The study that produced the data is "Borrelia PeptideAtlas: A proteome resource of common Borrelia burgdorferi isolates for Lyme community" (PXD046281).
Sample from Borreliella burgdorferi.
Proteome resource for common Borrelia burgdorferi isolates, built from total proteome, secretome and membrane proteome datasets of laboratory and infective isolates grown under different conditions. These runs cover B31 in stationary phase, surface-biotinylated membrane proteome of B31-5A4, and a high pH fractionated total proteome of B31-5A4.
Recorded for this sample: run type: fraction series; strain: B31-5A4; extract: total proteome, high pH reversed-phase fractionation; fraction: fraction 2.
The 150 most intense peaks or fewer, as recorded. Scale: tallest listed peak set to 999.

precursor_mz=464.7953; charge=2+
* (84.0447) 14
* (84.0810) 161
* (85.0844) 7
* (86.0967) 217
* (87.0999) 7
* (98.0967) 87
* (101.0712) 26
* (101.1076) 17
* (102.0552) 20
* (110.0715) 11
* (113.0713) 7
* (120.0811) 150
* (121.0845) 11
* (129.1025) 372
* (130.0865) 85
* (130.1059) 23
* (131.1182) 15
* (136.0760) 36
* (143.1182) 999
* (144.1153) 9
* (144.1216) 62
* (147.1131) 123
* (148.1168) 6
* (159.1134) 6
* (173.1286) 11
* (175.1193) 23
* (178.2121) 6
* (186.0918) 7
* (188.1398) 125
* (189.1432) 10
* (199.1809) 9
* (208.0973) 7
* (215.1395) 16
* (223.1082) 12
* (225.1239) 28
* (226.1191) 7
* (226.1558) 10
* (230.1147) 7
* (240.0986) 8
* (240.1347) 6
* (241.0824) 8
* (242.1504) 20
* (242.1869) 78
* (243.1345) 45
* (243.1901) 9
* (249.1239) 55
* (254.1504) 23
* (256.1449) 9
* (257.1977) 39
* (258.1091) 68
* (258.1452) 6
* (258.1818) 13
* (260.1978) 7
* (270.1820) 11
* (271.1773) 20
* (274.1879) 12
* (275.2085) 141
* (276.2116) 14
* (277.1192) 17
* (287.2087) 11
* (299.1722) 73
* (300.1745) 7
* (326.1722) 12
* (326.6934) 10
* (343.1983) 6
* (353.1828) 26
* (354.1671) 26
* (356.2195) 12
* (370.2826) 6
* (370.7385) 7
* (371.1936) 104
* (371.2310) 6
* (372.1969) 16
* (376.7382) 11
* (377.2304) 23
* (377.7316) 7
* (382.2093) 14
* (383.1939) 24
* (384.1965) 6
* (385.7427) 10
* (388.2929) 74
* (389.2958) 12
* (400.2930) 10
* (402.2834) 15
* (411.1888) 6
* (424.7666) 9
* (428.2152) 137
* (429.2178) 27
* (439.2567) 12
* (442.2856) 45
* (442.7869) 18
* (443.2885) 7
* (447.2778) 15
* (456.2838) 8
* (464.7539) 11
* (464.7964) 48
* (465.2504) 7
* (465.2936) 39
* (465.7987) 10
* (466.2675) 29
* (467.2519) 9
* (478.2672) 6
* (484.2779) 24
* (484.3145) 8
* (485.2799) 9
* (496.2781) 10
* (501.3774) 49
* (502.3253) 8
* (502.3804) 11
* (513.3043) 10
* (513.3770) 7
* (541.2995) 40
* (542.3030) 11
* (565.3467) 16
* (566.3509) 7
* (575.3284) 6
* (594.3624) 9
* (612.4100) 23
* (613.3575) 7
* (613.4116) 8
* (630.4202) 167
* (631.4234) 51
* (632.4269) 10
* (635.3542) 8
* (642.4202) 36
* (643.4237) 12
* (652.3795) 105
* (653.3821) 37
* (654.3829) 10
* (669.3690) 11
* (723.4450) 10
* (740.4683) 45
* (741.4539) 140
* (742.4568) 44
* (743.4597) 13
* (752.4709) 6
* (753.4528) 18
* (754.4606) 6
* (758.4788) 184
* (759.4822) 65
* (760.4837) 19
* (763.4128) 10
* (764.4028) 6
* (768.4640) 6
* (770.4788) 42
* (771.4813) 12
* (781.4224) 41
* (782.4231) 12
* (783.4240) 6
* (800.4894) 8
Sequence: [+42.0106]-LGASGILKK
ID confidence: secure
Modifications: acetylation on the N-terminus | Precursor error: +0.8 ppm | Bond coverage: 5 of 8 | Neutral mass: 927.576 Da
Marked peaks: 84.0810 (imm. K-NH3); 85.0844 (imm. K-NH3 13C); 86.0967 (imm. L/I); 87.0999 (imm. L/I 13C); 101.1076 (imm. K); 129.1025 (y1-H2O); 130.0865 (y1-NH3); 130.1059 (y1-H2O 13C); 147.1131 (y1); 148.1168 (y1 13C); 240.1347 (int. SGI-H2O); 257.1977 (y2-H2O); 258.1452 (int. SGI); 258.1818 (y2-NH3); 275.2085 (y2); 276.2116 (y2 13C); 343.1983 (a4); 353.1828 (b4-H2O); 370.2826 (y3-H2O); 371.1936 (b4); 371.2310 (int. SGIL); 372.1969 (b4 13C); 388.2929 (y3); 389.2958 (y3 13C); 428.2152 (b5); 429.2178 (b5 13C); 456.2838 (precursor-NH3^2); 464.7964 (precursor^2); 465.2936 (precursor^2 13C); 465.7987 (precursor^2 13C2); 501.3774 (y4); 502.3804 (y4 13C); 513.3043 (a6); 541.2995 (b6); 542.3030 (b6 13C)